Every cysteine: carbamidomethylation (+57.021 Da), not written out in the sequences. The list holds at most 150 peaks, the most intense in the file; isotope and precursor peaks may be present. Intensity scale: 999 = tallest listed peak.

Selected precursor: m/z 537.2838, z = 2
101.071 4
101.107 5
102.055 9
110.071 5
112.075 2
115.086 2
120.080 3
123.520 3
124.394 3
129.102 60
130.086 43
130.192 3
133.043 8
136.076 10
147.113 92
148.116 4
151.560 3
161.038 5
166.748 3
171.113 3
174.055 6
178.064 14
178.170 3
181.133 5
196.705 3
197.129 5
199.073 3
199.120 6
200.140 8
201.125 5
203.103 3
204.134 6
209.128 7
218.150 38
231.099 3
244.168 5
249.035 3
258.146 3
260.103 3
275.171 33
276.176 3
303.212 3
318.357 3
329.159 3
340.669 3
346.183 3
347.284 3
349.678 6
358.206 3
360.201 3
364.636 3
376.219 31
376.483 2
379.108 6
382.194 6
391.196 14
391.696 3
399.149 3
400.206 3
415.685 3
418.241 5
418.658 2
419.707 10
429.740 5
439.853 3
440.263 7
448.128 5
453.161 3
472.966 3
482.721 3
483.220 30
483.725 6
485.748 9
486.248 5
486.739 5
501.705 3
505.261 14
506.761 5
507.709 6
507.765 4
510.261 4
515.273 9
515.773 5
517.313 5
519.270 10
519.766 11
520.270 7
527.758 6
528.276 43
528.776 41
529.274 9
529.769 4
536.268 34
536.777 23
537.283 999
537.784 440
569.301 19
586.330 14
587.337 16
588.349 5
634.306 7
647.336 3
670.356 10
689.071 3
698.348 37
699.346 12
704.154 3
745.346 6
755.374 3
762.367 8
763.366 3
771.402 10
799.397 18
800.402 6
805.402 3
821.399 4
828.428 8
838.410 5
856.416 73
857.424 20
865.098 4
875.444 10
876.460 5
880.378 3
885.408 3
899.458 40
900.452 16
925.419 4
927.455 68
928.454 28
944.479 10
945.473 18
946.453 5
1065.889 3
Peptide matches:
#1 [Acetyl]-RLQEETGAK - firm, 99%
Formula: C44H76N14O17
Calculated mass: 1072.5513 Da
Bond coverage: 8 of 8
Peak identities:
  101.071 immonium Q
  101.107 immonium K
  102.055 immonium E
  129.102 y1-H2O
  130.086 y1-NH3
  147.113 y1
  148.116 y1 isotope
  199.120 b1
  200.140 y2-H2O
  201.125 y2-NH3
  203.103 int(ET-CO)
  218.150 y2
  231.099 int(ET)
  258.146 y3-NH3
  275.171 y3
  276.176 y3 isotope
  340.669 b5-H2O++
  349.678 b5++
  358.206 y4-H2O
  376.219 y4
  391.196 b6-H2O++
  391.696 b6-H2O++ isotope
  400.206 b6++
  419.707 b7-H2O++
  440.263 b3
  505.261 y5
  528.276 p-H2O++
  528.776 p-H2O++ isotope
  529.274 p-H2O++ 2nd isotope
  537.283 p++
  537.784 p++ isotope
  569.301 b4
  634.306 y6
  670.356 a5
  698.348 b5
  699.346 b5 isotope
  745.346 y7-NH3
  762.367 y7
  763.366 y7 isotope
  771.402 a6
  799.397 b6
  800.402 b6 isotope
  838.410 b7-H2O
  856.416 b7
  857.424 b7 isotope
  875.444 y8
  899.458 a8
  927.455 b8
  928.454 b8 isotope

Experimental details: Organism: Homo sapiens. Protease: trypsin. Fragmentation: HCD.